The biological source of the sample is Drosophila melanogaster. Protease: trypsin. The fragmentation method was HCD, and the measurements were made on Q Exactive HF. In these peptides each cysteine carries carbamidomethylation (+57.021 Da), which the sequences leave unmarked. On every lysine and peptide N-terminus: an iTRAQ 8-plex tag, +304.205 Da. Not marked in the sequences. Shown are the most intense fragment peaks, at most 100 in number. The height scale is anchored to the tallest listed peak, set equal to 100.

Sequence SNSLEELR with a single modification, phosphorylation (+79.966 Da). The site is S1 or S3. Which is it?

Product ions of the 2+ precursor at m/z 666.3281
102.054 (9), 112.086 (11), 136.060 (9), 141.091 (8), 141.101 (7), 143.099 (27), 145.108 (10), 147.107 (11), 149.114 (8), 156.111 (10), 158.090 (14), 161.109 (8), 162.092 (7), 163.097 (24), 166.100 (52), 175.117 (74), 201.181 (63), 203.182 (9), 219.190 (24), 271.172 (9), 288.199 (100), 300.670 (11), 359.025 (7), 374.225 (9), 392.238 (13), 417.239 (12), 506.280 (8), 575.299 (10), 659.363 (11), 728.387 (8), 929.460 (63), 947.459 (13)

The assignment to S3 agrees with b1 at 392.238 and b2 at 506.280, while the assignment to S1 does not. The site is S3, that is, SNS[Phospho]LEELR.

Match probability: 99%
Assignments: 102.054 is E immonium | 112.086 is R-NH3 immonium | 158.090 is y1-NH3 | 175.117 is y1 | 271.172 is y2-NH3 | 288.199 is y2 | 392.238 is b1 | 417.239 is y3 | 506.280 is b2 | 575.299 is b3-H3PO4 | 659.363 is y5 | 728.387 is y6-H3PO4